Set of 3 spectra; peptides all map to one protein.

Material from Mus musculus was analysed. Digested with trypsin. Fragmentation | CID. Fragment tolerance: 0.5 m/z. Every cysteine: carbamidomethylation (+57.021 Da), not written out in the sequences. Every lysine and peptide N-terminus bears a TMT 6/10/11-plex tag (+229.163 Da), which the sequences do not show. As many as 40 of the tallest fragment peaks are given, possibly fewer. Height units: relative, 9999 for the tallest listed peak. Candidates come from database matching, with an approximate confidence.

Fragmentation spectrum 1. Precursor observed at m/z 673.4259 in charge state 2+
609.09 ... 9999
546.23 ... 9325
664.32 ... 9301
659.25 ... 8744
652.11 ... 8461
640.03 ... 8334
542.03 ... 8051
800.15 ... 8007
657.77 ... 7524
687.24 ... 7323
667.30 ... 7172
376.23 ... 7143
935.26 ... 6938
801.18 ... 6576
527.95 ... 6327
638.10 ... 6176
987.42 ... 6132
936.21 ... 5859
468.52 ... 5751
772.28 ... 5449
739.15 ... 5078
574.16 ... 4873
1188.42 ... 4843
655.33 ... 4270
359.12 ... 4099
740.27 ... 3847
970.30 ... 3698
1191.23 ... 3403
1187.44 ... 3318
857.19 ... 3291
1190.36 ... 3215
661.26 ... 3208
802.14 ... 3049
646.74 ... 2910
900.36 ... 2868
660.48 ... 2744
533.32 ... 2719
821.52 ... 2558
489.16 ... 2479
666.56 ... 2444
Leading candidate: ESGALLGLK, probability 99%
Annotation: 546.23 [y3], 664.32 [p-H2O^2+], 659.25 [y4], 800.15 [b6], 687.24 [b5], 376.23 [y1], 987.42 [y8], 772.28 [y5], 574.16 [b4], 359.12 [b1], 970.30 [b8], 857.19 [b7], 900.36 [y7], 489.16 [y2]

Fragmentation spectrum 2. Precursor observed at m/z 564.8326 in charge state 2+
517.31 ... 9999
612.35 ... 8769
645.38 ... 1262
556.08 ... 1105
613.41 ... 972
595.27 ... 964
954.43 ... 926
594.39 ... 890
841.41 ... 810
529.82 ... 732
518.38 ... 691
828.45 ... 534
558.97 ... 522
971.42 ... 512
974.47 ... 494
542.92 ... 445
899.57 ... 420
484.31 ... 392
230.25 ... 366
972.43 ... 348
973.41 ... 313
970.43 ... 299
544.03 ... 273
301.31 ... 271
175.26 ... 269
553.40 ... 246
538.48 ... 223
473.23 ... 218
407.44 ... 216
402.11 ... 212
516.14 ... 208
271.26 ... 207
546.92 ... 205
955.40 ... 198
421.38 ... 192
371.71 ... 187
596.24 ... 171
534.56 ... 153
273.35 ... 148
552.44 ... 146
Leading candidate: ATDQPVIR, probability 99%
Annotation: 517.31 [b3], 612.35 [y5], 645.38 [b4], 556.08 [p-H2O^2+], 613.41 [y5 iso1], 595.27 [y5-NH3], 954.43 [b7], 594.39 [y5-H2O], 841.41 [b6], 518.38 [b3 iso1], 828.45 [y7], 484.31 [y4], 301.31 [b1], 175.26 [y1], 402.11 [b2], 271.26 [y2-NH3], 955.40 [b7 iso1], 596.24 [y5-NH3 iso1]

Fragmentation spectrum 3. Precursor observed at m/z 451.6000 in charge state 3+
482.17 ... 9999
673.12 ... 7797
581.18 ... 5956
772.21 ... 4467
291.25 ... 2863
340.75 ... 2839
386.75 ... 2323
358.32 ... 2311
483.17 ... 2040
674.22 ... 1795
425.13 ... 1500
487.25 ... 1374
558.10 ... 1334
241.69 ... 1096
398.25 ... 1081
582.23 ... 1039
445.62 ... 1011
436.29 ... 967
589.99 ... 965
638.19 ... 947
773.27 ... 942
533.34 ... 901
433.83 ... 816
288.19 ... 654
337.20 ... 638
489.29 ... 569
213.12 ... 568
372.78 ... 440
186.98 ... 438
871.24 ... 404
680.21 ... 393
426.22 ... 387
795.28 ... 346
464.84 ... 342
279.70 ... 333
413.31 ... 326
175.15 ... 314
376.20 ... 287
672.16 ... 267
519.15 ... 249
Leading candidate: GSLADVVGHLR, probability 99%
Annotation: 482.17 [y4], 673.12 [b5], 581.18 [y5], 772.21 [b6], 291.25 [y5^2+], 340.75 [y6^2+], 386.75 [b6^2+], 483.17 [y4 iso1], 674.22 [b5 iso1], 425.13 [y3], 487.25 [b3], 558.10 [b4], 241.69 [y4^2+], 398.25 [y7^2+], 582.23 [y5 iso1], 445.62 [p-H2O^3+], 436.29 [b7^2+], 589.99 [b10^2+], 773.27 [b6 iso1], 533.34 [b9^2+], 433.83 [y8^2+], 288.19 [y2], 337.20 [b5^2+], 213.12 [y3^2+], 871.24 [b7], 680.21 [y6], 426.22 [y3 iso1], 795.28 [y7], 464.84 [b8^2+], 175.15 [y1]

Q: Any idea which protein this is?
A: Regulating synaptic membrane exocytosis protein 1 (Rims1, Q99NE5).

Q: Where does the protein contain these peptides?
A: ESGALLGLK (446-454), GSLADVVGHLR (476-486), ATDQPVIR (972-979).

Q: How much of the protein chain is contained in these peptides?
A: They cover 2% of the protein, 28 of its 1463 residues.